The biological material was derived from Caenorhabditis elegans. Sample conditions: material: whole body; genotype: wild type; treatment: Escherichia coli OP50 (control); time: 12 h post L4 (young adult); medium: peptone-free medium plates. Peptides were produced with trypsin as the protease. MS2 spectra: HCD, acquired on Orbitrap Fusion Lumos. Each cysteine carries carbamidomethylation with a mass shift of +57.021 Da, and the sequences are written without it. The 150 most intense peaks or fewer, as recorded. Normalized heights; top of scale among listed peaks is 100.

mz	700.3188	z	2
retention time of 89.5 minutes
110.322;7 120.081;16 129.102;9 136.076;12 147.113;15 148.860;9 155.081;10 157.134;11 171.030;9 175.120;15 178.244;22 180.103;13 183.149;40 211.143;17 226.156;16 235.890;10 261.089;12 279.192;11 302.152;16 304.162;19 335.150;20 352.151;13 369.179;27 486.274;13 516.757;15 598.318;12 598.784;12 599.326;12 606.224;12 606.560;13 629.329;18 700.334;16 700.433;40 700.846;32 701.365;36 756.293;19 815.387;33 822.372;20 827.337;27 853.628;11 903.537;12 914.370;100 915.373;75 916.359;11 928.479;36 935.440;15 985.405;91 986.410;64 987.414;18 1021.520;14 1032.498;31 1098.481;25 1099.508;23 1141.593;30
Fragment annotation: y1 175.120 | y2 335.150 | y5 756.293 | y6 827.337 | y7 914.370 | y8 985.405 | y9 1098.481 | b3 302.152 | b5 486.274 | imm. F 120.081 | imm. Y 136.076 | y7 isotope 915.373 | y8 isotope 986.410 | y8 2nd isotope 987.414
Shortlist:
1. FGPLASAYEECR	firm
Modified residues: only the fixed ones
Theoretical neutral mass: 1398.6238 Da
Precursor mass error: -0.5 ppm
Share of listed intensity explained: 41%
Bond coverage: 7 of 11
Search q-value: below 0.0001
Protein match: Dipeptidyl peptidase 3 (dpt-1, G5ECW7)
Measured neutral mass: 1398.623 Da